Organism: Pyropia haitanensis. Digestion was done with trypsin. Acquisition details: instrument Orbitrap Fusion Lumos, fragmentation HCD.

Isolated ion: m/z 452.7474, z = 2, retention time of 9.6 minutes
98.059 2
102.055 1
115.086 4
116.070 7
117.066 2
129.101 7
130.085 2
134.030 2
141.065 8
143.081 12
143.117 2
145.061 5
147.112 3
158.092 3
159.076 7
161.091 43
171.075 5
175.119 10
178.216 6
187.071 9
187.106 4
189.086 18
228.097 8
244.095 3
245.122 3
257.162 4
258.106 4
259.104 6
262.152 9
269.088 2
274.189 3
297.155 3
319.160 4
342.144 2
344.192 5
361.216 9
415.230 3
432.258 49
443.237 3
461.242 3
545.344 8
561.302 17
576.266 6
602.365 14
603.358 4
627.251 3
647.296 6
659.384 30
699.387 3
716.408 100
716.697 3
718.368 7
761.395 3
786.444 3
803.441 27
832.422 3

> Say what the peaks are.
175.12 (y1 +R); 262.15 (y2 +S); 361.22 (y3 +V); 432.26 (y4 +A); 545.34 (y5 +I); 602.37 (y6 +G); 659.38 (y7 +G); 716.41 (y8 +G); 803.44 (y9 +S); 189.09 (b2 +TS); 158.09 (y1-NH3); 245.12 (y2-NH3); 344.19 (y3-NH3); 415.23 (y4-NH3); 699.39 (y8-NH3); 171.08 (b2-H2O); 228.10 (b3-H2O); 342.14 (b5-H2O); 161.09 (a2); 117.07 (int SG-CO); 145.06 (int SG); 259.10 (int SGGG)

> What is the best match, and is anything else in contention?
{"TSGGGIAVSR": "99%"}

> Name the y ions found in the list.
y1, y2, y3, y4, y5, y6, y7, y8 and y9.

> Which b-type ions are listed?
b2.